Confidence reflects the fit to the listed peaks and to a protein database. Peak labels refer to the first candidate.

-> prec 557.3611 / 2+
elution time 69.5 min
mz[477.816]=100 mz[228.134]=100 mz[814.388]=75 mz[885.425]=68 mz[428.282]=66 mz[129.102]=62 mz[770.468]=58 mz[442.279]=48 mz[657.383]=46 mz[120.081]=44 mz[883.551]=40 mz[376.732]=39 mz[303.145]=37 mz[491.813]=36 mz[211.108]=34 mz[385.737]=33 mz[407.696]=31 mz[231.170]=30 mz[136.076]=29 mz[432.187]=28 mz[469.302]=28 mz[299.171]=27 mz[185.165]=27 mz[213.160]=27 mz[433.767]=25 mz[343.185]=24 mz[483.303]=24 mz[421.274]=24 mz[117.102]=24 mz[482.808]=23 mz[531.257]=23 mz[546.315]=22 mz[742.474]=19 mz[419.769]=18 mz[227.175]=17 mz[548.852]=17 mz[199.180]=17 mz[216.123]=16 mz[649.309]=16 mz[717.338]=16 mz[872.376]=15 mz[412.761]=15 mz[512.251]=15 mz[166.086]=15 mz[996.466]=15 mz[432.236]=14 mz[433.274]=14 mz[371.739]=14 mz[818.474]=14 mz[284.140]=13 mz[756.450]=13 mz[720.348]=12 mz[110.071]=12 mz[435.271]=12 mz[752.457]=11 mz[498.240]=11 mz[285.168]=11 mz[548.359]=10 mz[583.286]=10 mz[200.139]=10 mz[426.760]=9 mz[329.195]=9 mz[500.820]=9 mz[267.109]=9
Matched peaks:
- 231.170: y2
- 285.168: b2
- 432.236: b3
- 657.383: b5
- 329.195: b5(2+)
- 770.468: b6
- 385.737: b6(2+)
- 883.551: b7
- 442.279: b7(2+)
- 491.813: b8(2+)
- 213.160: y2-H2O
- 752.457: b6-H2O
- 376.732: b6-H2O(2+)
- 433.274: b7-H2O(2+)
- 433.767: b7-NH3(2+)
- 482.808: b8-H2O(2+)
- 483.303: b8-NH3(2+)
- 742.474: a6
- 548.359: prec-H2O(2+)
- 548.852: prec-NH3(2+)
- 120.081: imm F
Peptide candidates:
- QRFPKILVL | 0.98
Mods: none
Monoisotopic mass: 1112.7070 Da
Error: +0.6 ppm
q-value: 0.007
Organism: Homo sapiens
Order not shown by the fragments: Q1-R2, P4-K5
Likely interfering peptide: VQAPWVEHF (2+), giving y1 166.086, b2 228.134, b3 299.171, y2 303.145, y3 432.187, y4 531.257, y5 717.338, y6 814.388, y7 885.425

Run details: Species of origin: Homo sapiens. The analysis was done without digesting the sample with a protease. Mass spectrometer Orbitrap Fusion Lumos, fragmentation HCD.